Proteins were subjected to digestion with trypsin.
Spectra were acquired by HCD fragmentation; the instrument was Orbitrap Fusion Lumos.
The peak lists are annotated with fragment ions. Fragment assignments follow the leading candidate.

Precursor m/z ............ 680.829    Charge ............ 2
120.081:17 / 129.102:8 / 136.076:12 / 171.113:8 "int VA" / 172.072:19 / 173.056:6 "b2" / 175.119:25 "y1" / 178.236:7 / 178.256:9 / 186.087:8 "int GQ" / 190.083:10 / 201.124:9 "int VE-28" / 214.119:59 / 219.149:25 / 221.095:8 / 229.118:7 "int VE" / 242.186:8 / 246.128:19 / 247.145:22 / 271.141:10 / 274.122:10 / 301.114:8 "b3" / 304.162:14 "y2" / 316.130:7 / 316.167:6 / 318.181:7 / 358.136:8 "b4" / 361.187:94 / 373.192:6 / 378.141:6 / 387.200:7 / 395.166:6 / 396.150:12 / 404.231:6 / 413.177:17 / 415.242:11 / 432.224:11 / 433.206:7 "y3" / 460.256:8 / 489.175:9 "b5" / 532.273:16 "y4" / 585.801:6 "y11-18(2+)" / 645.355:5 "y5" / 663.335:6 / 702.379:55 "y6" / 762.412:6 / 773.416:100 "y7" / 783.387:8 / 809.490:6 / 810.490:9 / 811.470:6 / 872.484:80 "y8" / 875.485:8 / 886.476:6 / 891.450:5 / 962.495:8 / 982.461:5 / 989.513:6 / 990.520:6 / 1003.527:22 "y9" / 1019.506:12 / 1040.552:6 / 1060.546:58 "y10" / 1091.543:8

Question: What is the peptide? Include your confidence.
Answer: DGQGMVAGIVEER
Chance of being right: 99%

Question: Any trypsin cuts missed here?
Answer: No missed cleavages.

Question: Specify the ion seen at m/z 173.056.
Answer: mz=173.056; ion=b2; description=the first 2 residues (DG), charge 1+